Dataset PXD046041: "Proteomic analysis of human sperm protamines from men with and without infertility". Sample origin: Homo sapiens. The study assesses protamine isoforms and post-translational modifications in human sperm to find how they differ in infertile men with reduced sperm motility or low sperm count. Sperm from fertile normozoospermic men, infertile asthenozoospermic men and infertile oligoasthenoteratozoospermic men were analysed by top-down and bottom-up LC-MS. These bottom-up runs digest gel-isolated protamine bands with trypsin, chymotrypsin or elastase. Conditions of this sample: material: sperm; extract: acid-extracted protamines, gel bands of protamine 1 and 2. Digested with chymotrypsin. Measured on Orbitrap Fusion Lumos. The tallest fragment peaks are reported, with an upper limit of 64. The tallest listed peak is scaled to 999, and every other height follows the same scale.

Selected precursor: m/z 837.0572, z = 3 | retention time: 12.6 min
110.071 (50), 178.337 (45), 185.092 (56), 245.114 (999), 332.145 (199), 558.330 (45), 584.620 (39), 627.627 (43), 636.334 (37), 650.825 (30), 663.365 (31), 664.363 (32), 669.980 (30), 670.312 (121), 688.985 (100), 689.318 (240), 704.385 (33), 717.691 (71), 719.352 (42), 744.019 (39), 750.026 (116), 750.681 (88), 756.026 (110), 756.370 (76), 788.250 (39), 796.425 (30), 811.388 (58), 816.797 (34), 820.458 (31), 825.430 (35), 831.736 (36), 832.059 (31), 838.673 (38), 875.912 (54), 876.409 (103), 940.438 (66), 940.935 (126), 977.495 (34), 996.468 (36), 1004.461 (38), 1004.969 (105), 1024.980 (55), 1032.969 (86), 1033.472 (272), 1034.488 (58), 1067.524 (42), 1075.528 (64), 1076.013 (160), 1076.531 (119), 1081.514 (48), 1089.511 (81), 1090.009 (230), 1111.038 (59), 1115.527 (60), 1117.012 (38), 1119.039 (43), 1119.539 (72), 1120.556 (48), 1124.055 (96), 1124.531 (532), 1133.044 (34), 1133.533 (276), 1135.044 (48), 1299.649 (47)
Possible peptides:
1. RQQLHGQEQGHHGQEEQGLSPE (90%)
Mods: none; Calculated mass: 2508.1490 Da; Mass error: +0.3 ppm; Intensity explained: 41%; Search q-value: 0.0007; From protein: Protamine-2 (PRM2, P04554); Observed mass: 2508.150 Da; Order taken from the database: R1-H5, G6-E8, Q9-H11, H12-Q14, P21-E22
Explained peaks: y2 245.114 | y3 332.145 | b5 663.365 | b8 977.495 | b11 1299.649 | b14++ 811.388 | b15++ 875.912 | b16++ 940.438 | b17++ 1004.461 | b18++ 1032.969 | b19++ 1089.511 | b20++ 1133.044 | b20-NH3++ 1124.531 | imm(H) 110.071 | b15++ isotope 876.409 | b16++ isotope 940.935